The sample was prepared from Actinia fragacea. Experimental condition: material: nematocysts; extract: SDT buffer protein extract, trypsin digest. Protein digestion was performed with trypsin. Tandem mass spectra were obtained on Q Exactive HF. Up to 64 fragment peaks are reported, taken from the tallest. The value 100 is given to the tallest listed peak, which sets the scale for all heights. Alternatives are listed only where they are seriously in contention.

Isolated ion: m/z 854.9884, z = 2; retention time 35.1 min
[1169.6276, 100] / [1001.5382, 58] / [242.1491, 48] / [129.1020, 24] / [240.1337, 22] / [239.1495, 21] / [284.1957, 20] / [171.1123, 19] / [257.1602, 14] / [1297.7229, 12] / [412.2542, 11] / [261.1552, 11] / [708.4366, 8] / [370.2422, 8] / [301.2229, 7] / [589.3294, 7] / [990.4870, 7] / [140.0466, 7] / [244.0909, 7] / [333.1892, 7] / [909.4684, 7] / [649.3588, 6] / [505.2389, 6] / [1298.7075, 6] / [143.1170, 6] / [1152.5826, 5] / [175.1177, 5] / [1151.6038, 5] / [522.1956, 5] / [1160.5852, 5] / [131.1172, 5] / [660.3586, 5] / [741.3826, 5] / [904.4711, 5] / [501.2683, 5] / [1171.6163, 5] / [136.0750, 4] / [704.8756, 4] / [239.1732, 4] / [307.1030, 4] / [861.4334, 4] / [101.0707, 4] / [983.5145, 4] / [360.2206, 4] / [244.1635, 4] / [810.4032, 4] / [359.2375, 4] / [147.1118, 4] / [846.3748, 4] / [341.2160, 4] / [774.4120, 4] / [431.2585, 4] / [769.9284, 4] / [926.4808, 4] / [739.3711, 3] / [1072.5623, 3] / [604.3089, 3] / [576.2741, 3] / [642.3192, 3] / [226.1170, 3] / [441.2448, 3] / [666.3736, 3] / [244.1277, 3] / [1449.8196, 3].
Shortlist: {"AVIQKPAPPFAGTAVNK": "99%"}
Mods: none
Molecular formula: C79H129N21O21
Precursor mass error: -2.9 ppm
Explained intensity: 69%
Backbone bonds with an ion: 13 of 16
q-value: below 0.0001
From protein: thioredoxin-dependent peroxiredoxin (LOC116290923, A0A6P8HMN3)
Precursor neutral mass: 1707.962 Da
Assigned peaks: imm Q = 101.0707; y1-H2O = 129.1020; a2 = 143.1170; y1 = 147.1118; b2 = 171.1123; internal-IQ = 242.1491; y2-NH3 = 244.1277; internal-QK = 257.1602; y2 = 261.1552; b3 = 284.1957; internal-VIQ = 341.2160; y3 = 360.2206; internal-IQK = 370.2422; b4 = 412.2542; y4 = 431.2585; y10²⁺ = 501.2683; y6 = 589.3294; y13²⁺ = 649.3588; y7 = 660.3586; b14-H2O²⁺ = 666.3736; y14-NH3²⁺ = 704.8756; b7 = 708.4366; y15²⁺ = 769.9284; y9 = 904.4711; y10-H2O = 983.5145; y10 = 1001.5382; y11 = 1072.5623; y12-H2O = 1151.6038; y12-NH3 = 1152.5826; y12 = 1169.6276; y13 = 1297.7229